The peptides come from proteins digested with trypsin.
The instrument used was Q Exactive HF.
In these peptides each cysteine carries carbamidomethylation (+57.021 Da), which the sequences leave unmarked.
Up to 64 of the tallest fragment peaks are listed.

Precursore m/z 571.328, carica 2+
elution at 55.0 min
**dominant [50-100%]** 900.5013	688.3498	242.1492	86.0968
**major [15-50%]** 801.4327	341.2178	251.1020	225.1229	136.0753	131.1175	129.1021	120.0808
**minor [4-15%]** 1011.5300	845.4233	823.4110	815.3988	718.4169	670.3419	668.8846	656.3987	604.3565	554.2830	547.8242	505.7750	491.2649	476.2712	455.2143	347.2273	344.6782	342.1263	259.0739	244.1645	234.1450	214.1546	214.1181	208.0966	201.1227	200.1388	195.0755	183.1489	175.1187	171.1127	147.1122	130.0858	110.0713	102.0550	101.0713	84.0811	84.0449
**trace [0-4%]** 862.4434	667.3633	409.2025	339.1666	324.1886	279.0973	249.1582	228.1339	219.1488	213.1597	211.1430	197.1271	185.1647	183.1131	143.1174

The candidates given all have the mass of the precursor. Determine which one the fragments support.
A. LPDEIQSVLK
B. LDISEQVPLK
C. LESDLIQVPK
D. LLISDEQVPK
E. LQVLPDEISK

LQVLPDEISK, choice E.

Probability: 99%
Annotation:
84.0449 → immonium E-H2O
84.0811 → immonium K-NH3
86.0968 → immonium L/I
101.0713 → immonium Q
102.0550 → immonium E
129.1021 → y(1)-H2O
130.0858 → y(1)-NH3
147.1122 → y(1)
183.1131 → int. IS-H2O
183.1489 → int. LP-CO
185.1647 → int. VL-CO
200.1388 → int. QV-CO
201.1227 → int. IS
211.1430 → int. LP
213.1597 → int. VL
214.1546 → a(2)
225.1229 → b(2)-NH3
228.1339 → int. QV
234.1450 → y(2)
242.1492 → b(2)
324.1886 → b(3)-NH3
341.2178 → b(3)
342.1263 → int. PDE
344.6782 → y(6)^2
347.2273 → y(3)
455.2143 → int. LPDE
476.2712 → y(4)
505.7750 → y(9)-H2O^2
670.3419 → y(6)-H2O
688.3498 → y(6)
801.4327 → y(7)
900.5013 → y(8)
1011.5300 → y(9)-NH3